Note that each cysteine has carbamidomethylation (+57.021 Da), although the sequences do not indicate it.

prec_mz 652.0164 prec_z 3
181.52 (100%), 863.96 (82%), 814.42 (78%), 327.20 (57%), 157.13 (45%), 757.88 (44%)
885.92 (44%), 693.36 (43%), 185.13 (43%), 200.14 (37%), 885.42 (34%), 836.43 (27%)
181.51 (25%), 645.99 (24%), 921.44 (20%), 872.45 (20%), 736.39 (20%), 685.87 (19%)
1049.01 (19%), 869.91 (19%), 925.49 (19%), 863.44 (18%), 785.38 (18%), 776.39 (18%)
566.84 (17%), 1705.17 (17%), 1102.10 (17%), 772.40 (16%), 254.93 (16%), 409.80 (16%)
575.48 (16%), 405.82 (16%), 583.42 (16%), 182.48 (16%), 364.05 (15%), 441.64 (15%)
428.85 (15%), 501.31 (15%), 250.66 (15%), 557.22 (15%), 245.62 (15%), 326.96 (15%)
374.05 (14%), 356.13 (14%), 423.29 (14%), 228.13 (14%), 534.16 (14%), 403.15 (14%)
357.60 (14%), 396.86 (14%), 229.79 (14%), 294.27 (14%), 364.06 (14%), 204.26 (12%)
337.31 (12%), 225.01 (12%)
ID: NLVLEGESRPVSGDVVQR
Estimated confidence: very likely, 90%
Mods: none
Formula: C82H140N26O29
Calculated mass: 1953.0280 Da
Mass error: -0.3 ppm
Residues the ladder does not order: N1-L2, G6-D14, V15-R18
Peak assignments:
a2: 200.14
b2: 228.13
b3: 327.20
y4: 501.31
y13(2+): 693.36
y14(2+): 757.88
y15(2+): 814.42
y16(2+): 863.96

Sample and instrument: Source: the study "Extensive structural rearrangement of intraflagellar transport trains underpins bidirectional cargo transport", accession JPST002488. Sampled organism(s): Chlamydomonas reinhardtii. Recorded for this sample: strain: CC-4422 (dhc1b-3, mt+); genotype: dhc1b-3 temperature-sensitive dynein-2 heavy chain mutant; material: cilia; treatment: 34 °C for 10 hours, in situ DSSO cross-linking; medium: Tris-acetate-phosphate (TAP); extract: DSSO cross-linked peptides, size exclusion chromatography fraction; fraction: SEC C4. Proteins were cut into peptides with trypsin. The instrument in this experiment was Orbitrap Eclipse.